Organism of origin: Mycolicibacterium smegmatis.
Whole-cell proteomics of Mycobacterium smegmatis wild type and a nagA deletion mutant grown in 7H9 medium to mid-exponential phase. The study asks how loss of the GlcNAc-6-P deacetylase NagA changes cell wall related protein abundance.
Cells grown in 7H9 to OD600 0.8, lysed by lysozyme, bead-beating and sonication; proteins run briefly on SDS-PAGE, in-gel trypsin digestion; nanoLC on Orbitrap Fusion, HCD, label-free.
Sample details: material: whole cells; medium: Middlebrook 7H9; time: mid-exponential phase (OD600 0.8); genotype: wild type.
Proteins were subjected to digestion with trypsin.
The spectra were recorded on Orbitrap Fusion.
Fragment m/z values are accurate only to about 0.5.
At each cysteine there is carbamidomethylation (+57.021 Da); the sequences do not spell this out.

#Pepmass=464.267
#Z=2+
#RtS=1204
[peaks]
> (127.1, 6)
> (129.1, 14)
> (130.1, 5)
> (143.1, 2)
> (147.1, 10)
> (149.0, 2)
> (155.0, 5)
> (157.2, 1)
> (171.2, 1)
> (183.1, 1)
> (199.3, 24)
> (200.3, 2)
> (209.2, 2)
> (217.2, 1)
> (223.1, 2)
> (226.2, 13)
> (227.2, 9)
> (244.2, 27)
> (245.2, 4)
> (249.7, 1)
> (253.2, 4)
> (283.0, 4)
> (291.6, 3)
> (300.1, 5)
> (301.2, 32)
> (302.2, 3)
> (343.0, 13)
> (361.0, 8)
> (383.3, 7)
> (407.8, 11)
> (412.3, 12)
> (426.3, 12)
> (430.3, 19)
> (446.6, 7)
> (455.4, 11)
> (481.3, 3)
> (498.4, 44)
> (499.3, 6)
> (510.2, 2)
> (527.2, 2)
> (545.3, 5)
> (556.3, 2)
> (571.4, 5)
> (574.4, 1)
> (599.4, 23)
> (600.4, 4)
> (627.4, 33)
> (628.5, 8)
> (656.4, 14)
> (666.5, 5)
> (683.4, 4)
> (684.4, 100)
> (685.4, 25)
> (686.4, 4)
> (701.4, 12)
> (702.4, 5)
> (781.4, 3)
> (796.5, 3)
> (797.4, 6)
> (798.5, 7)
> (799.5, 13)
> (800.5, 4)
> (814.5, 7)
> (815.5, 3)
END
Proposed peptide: LIRDEGPK (near certain, 99%)
Monoisotopic mass: 926.5185 Da | Backbone bonds with an ion: 7 of 7 | Protein match: Nucleotide-binding protein MSMEG_1165 (MSMEG_1165, A0QRM0) | Protein positions: 113-120 | Neutral mass: 926.519 Da | Order not fixed by the main ion series: none
Marked peaks:
- 129.1: y1-H2O
- 147.1: y1
- 199.3: a2
- 209.2: b2-H2O
- 226.2: y2-H2O
- 244.2: y2
- 301.2: y3
- 383.3: b3
- 407.8: y7++
- 412.3: y4-H2O
- 430.3: y4
- 455.4: precursor-H2O++
- 481.3: b4-NH3
- 498.4: b4
- 499.3: b4 isotope
- 527.2: y5-H2O
- 545.3: y5
- 599.4: a5
- 627.4: b5
- 628.5: b5 isotope
- 656.4: a6
- 666.5: b6-H2O
- 683.4: y6-H2O
- 684.4: b6
- 685.4: b6 isotope
- 701.4: y6
- 702.4: y6 isotope
- 781.4: b7
- 796.5: y7-H2O
- 797.4: y7-NH3
- 814.5: y7
- 815.5: y7 isotope